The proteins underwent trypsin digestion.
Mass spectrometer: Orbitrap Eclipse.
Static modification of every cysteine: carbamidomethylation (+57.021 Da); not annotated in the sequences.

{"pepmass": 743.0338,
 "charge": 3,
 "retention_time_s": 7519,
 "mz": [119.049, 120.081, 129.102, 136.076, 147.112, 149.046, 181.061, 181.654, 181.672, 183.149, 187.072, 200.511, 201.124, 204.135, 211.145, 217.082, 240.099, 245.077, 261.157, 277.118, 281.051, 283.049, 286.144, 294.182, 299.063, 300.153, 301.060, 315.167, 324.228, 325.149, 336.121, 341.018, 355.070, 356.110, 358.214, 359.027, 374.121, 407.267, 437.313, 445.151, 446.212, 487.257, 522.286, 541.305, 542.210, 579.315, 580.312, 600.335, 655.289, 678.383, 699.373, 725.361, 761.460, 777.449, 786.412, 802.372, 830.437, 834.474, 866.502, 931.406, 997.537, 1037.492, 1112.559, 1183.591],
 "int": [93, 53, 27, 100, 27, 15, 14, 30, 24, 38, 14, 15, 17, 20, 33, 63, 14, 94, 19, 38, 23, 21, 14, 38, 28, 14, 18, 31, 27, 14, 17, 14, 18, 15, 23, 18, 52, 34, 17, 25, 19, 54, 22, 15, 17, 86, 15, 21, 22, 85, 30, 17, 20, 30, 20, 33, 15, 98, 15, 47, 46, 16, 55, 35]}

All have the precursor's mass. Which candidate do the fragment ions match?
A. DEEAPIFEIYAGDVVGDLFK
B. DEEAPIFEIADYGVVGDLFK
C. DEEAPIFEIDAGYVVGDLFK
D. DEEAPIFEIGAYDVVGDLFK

The answer is B. A count of matched b and y ions gives 16 for A, 19 for B, 17 for C and 16 for D.

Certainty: 99%
Peak labels: y1 = 147.112; y2 = 294.182; y3 = 407.267; y3++ = 204.135; y4 = 522.286; y5 = 579.315; y6 = 678.383; y7 = 777.449; y8 = 834.474; y9 = 997.537; y10 = 1112.559; y11 = 1183.591; b2 = 245.077; b3 = 374.121; b4 = 445.151; b5 = 542.210; b6 = 655.289; b7 = 802.372; b8 = 931.406; y1-H2O = 129.102; b3-H2O = 356.110; a2 = 217.082; PI-CO internal = 183.149; AD internal = 187.072; PI internal = 211.145; FE internal = 277.118; IAD internal = 300.153; DYG internal = 336.121; PIF internal = 358.214; PIFE internal = 487.257; Imm-F = 120.081; Imm-Y = 136.076